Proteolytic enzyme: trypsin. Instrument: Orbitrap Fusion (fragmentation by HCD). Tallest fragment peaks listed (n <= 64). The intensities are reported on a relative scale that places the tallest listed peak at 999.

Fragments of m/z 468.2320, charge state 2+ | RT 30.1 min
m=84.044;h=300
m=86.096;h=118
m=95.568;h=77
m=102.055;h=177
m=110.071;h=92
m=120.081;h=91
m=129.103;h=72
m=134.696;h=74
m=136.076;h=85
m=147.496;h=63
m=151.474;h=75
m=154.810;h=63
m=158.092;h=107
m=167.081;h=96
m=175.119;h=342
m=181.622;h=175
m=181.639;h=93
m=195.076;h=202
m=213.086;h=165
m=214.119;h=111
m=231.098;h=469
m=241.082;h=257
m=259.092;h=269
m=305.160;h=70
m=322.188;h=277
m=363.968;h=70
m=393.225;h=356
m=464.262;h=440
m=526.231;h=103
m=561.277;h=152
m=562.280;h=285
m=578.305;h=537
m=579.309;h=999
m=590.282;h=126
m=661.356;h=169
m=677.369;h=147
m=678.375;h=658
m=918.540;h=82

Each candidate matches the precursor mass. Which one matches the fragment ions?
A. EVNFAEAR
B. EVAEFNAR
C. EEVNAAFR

Choice C, EEVNAAFR. Series b and y, matched ions: 2 for A, 1 for B and 7 for C.

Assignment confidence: 0.99
Assignments: [(578.305, "y5"), (231.098, "a2"), (464.262, "y4"), (393.225, "y3"), (175.119, "y1"), (84.044, "imm. E-H2O"), (322.188, "y2"), (259.092, "b2"), (241.082, "b2-H2O"), (102.055, "a1"), (561.277, "y5-NH3"), (677.369, "y6"), (214.119, "int(VN)"), (158.092, "y1-NH3"), (120.081, "imm. F"), (305.160, "y2-NH3")]